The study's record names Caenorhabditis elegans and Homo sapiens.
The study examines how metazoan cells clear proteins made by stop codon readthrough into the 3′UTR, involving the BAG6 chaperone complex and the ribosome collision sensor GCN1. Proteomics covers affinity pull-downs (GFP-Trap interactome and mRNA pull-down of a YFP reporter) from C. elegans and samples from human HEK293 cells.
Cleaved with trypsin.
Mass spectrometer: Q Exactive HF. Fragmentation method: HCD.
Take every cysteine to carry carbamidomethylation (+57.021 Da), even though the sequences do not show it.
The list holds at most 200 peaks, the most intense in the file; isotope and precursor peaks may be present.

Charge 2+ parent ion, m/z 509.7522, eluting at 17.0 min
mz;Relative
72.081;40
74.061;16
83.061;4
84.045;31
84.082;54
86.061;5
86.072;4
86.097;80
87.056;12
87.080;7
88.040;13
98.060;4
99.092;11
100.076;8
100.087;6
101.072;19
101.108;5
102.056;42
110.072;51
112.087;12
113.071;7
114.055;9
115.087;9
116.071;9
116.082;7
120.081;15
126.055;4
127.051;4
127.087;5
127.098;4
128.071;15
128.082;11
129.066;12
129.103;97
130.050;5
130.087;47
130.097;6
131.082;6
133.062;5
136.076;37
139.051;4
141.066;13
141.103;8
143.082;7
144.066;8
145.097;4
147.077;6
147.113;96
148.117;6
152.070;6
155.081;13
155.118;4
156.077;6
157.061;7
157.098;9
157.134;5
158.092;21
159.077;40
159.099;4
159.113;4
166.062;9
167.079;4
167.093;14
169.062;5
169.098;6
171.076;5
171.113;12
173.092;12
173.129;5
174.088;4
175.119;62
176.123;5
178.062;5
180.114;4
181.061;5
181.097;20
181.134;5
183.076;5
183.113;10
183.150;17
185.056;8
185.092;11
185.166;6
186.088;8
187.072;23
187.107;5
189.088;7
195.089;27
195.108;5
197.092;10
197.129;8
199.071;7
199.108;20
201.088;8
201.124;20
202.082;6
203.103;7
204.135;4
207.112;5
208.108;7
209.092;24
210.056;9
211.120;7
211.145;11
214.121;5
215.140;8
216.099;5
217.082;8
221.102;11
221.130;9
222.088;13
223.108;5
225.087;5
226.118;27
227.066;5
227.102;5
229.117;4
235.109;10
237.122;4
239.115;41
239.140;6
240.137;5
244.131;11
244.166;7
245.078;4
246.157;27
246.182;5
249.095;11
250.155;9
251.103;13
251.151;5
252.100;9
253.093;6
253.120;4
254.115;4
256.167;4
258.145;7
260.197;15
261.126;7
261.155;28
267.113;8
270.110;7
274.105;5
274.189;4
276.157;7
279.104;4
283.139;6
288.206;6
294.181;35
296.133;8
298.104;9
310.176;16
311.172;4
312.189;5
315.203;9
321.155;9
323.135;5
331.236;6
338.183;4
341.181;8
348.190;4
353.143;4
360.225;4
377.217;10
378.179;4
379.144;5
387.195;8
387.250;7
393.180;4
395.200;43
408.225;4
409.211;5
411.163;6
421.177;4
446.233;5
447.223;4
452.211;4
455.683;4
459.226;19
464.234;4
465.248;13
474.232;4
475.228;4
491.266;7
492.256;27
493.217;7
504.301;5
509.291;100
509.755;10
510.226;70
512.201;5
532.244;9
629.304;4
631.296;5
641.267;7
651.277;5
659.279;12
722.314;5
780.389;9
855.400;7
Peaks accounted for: y1+ +K (147.113), y2+ +N (261.155), y3+ +V (360.225), y7+ (780.389), y8++ +H (459.226), b2+ +TH (239.115), b3+ +G (296.133), b4+ +D (411.163), b6+ +TF (659.279), y1-H2O+ (129.103), y1-NH3+ (130.087), y2-NH3+ (244.131), b2-H2O+ (221.102), b6-H2O+ (641.267), a1+ (74.061), a2+ (211.120), precursor++ (509.755), int(GDT) (274.105), int(TFV) (348.190), immonium V (72.081), immonium K-NH3 (84.082), immonium N (87.056), immonium D (88.040), immonium K (101.108), immonium H (110.072), immonium F (120.081), y1+ 13C (148.117)
Likeliest peptide: THGDTFVNK
Conf.: secure
Lower-ranked matches: -
Molecular formula: C44H67N13O15
Precursor mass error: +1.9 ppm
Matched intensity: 26%
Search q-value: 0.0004
Protein: BCAS3 WD40 domain-containing protein (CELE_F56C9.10, A0A486WY26)
Location: 586-594
Taxon: Caenorhabditis elegans
Observed mass: 1017.490 Da